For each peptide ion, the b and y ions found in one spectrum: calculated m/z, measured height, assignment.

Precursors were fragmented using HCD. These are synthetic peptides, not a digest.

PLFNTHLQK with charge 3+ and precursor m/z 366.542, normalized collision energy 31
138.09 8 y2^2+
147.11 100 y1
211.14 48 b2
263.16 11 y4^2+
275.17 18 y2
313.68 4 y5^2+
355.68 35 b6^2+
358.21 14 b3
370.71 17 y6^2+
388.26 40 y3
412.23 5 b7^2+
444.24 80 y7^2+
472.26 16 b4
500.78 52 y8^2+
525.31 25 y4
573.30 3 b5
626.36 35 y5
710.36 16 b6
740.40 78 y6
823.45 3 b7
887.47 33 y7

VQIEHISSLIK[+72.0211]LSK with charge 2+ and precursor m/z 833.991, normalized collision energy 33
147.11 17 y1
228.13 100 b2
234.14 42 y2
341.22 16 b3
347.23 29 y3
470.26 13 b4
547.34 37 y4
599.36 32 y10^2+
607.32 43 b5
660.43 17 y5
660.88 3 b11^2+
663.89 8 y11^2+
720.40 29 b6
773.51 5 y6
784.46 8 y13^2+
807.44 10 b7
860.55 14 y7
894.47 11 b8
947.58 83 y8
1007.55 26 b9
1060.66 42 y9
1120.64 43 b10
1197.72 39 y10
1320.75 19 b11
1326.76 29 y11
1433.84 6 b12
1439.85 22 y12

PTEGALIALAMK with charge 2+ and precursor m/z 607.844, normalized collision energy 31
147.11 62 y1
199.11 100 b2
278.15 40 y2
323.70 1 y6^2+
328.15 27 b3
349.19 32 y3
385.17 26 b4
456.21 16 b5
462.27 22 y4
533.31 69 y5
569.29 25 b6
646.40 36 y6
682.38 32 b7
753.41 21 b8
759.48 33 y7
830.52 16 y8
866.50 6 b9
887.54 57 y9
937.54 8 b10
1016.58 78 y10
1117.63 69 y11

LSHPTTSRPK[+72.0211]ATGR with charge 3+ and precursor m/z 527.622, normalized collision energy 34
175.12 1 y1
201.12 1 b2
338.18 7 b3
351.20 1 y6^2+
404.23 1 y4
472.77 1 y8^2+
523.29 2 y9^2+
573.81 8 y10^2+
604.34 1 y5
622.34 100 y11^2+
690.87 4 y12^2+
701.39 4 y6
734.39 3 y13^2+

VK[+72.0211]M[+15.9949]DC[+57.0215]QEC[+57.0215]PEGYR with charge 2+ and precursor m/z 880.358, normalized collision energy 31
175.12 39 y1
300.19 95 b2
338.18 10 y2
395.20 49 y3
447.23 8 b3
524.25 6 y4
562.25 14 b4
621.30 100 y5
657.25 1 y10^2+
793.30 3 b12^2+
1313.49 15 y10

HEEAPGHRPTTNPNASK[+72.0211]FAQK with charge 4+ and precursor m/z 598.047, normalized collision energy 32
147.11 12 y1
247.14 1 y4^2+
267.11 23 b2
275.17 7 y2
346.21 17 y3
371.51 1 b10^3+
379.66 1 b7^2+
390.72 4 y6^2+
396.15 5 b3
426.23 5 y7^2+
443.21 20 b12^3+
457.71 2 b8^2+
467.19 17 b4
475.56 2 b13^3+
483.26 1 y8^2+
493.28 21 y4
513.57 5 b14^3+
531.78 27 y9^2+
537.25 5 b15^3+
556.77 2 b10^2+
564.24 1 b5
607.29 5 b11^2+
632.97 1 b17^3+
664.31 100 b12^2+
681.99 1 b18^3+
693.39 20 y5
712.84 1 b13^2+
758.32 1 b7
769.86 8 b14^2+
780.43 31 y6
805.38 2 b15^2+
816.43 1 y14^2+
848.89 10 b16^2+
851.46 24 y7
884.96 1 y15^2+
913.47 1 y16^2+
914.42 2 b8
965.51 8 y8
997.51 1 y18^2+
1062.56 2 y9
1112.52 1 b10
1327.61 1 b12

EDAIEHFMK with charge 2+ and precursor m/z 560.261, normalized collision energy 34
147.11 45 y1
245.08 53 b2
278.15 28 y2
281.64 3 y4^2+
316.11 34 b3
346.17 2 y5^2+
402.71 12 y6^2+
425.22 55 y3
429.20 2 b4
438.23 15 y7^2+
495.74 6 y8^2+
558.24 1 b5
562.28 64 y4
691.32 100 y5
695.30 10 b6
804.41 44 y6
842.37 8 b7
875.44 41 y7
973.41 5 b8
990.47 14 y8